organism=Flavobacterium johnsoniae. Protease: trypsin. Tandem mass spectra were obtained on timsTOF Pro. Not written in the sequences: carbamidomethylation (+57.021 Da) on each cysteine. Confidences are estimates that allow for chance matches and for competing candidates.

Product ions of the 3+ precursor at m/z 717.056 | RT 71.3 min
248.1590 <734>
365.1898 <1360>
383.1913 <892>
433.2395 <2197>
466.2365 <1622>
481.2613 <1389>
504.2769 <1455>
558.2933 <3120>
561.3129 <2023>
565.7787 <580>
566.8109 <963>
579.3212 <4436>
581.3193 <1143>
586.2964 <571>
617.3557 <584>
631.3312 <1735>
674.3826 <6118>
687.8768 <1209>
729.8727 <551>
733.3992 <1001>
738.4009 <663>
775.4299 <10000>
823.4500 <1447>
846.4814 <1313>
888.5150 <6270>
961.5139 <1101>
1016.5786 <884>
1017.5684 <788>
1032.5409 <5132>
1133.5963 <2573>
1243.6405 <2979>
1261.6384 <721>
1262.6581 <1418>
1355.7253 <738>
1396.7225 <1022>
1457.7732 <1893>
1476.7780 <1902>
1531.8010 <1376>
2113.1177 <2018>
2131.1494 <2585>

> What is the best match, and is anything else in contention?
GAHVTLPGIDATQLTGLAGQTK
Match confidence: 99%

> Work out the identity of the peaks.
248.1590	y2 +TK
433.2395	y4 +GQ
504.2769	y5 +A
617.3557	y6 +L
674.3826	y7 +G
775.4299	y8 +T
888.5150	y9 +L
1016.5786	y10 +Q
365.1898	b4
466.2365	b5 +T
579.3212	b6 +L
733.3992	b8 +PG
846.4814	b9 +I
961.5139	b10 +D
481.2613	b10^2
1032.5409	b11 +A
1133.5963	b12 +T
1261.6384	b13 +Q
631.3312	b13^2
687.8768	b14^2 +L
738.4009	b15^2 +T
823.4500	b17^2 +GL
561.3129	b6-H2O
558.2933	b12-H2O^2
1243.6405	b13-H2O
1457.7732	b15-H2O
729.8727	b15-NH3^2
383.1913	internal PGID

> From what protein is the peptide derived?
Protein translocase subunit SecY (secY, A0A1M7D911), residues 34 to 55.